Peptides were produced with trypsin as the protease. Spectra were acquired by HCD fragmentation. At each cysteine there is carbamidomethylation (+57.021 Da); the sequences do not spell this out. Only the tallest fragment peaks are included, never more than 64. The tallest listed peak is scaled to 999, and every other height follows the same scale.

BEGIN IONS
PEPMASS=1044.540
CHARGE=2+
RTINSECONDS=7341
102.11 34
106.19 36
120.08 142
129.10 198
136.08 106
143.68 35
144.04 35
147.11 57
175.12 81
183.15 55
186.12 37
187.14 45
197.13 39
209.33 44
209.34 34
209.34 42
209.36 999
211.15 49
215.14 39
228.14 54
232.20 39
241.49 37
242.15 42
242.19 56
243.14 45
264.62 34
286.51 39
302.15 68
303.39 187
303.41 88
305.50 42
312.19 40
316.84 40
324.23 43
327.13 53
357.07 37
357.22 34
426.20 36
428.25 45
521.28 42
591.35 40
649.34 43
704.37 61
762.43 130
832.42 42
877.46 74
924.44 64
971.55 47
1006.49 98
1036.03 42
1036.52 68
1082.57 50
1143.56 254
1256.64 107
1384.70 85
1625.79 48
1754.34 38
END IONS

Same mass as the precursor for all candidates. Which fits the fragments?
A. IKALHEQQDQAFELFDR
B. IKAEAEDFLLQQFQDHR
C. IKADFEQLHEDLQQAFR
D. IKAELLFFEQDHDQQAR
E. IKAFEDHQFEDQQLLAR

C

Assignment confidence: 90%
Assignments: Imm-F at 120.08, y1 at 175.12, b2 at 242.19, b4 at 428.25, y4 at 521.28, y5 at 649.34, b6 at 704.37, y6 at 762.43, b7 at 832.42, y7 at 877.46, y8 at 1006.49, precursor-NH3++ at 1036.03, b9 at 1082.57, y9 at 1143.56, y10 at 1256.64, y11 at 1384.70